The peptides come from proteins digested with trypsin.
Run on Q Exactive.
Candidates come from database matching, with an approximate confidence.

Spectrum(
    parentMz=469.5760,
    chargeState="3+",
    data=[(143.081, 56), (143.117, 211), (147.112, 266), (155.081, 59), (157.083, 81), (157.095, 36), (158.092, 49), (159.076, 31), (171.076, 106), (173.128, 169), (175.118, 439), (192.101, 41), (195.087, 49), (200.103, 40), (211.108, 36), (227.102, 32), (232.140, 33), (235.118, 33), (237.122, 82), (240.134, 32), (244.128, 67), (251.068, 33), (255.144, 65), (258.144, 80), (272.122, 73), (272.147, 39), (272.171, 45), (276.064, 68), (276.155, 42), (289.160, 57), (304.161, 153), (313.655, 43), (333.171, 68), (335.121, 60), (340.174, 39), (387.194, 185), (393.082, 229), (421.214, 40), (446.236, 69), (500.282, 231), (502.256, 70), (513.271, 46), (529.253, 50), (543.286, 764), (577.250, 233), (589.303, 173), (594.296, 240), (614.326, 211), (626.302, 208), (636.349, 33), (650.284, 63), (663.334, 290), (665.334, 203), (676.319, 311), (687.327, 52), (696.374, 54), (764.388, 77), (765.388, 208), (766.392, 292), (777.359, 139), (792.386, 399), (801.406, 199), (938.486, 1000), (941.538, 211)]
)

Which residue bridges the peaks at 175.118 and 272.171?
The two peaks differ by 97.053; this matches proline (P), residue mass 97.053.

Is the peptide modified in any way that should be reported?
No, none to report.

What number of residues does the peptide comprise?
It has 14 residues.

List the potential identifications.
RPEGPGAQAPSSPR
Probability correct: 0.99

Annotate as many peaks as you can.
y5: 543.286
y1: 175.118
b6: 594.296
y6: 614.326
b7: 665.334
internal PSS: 272.122
y4: 446.236
b7(2+): 333.171
y2-NH3: 255.144
y1-NH3: 158.092
y2: 272.171
y5(2+): 272.147

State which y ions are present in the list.
y1, y2, y4, y5 and y6.

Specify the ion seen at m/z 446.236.
The identity of the m/z 446.236 peak is y4: the last 4 residues (SSPR), charge 1+.